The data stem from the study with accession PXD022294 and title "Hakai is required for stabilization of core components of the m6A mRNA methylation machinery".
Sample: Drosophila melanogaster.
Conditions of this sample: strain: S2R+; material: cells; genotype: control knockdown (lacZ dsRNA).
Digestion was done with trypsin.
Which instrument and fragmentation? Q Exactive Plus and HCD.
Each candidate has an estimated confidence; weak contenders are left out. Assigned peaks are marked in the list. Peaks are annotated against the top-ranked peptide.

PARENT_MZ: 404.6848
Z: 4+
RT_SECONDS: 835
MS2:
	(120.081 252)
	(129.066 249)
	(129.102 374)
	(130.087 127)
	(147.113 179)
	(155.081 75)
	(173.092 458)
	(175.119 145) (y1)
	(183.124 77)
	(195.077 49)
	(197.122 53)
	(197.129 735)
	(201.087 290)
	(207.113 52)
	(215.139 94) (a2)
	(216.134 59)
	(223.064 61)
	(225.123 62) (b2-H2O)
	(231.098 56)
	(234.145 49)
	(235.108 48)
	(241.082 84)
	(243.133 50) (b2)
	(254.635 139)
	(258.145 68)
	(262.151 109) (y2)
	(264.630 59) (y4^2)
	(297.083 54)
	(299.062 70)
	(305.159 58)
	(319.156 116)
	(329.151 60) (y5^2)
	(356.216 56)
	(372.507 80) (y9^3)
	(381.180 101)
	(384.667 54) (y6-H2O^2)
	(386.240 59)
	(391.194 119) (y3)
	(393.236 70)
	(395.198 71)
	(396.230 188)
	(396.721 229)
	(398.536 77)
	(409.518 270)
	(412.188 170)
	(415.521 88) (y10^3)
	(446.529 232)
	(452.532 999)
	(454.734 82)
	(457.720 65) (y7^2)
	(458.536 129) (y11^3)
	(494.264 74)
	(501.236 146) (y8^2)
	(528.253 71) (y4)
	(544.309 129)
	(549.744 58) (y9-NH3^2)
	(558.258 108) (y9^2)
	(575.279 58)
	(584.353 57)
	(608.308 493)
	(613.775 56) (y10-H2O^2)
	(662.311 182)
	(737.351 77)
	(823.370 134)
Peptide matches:
- EIEENSKEEHESR | firm
Elemental formula: C64H102N20O29
Precursor mass error: -1.3 ppm
Share of listed intensity explained: 17%
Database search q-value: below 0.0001
Protein match: Ciz1 zinc finger protein, isoform A (Ciz1, Q9VT61)
Neutral mass: 1614.710 Da
Order not shown by the fragments: E1-I2, K7-E8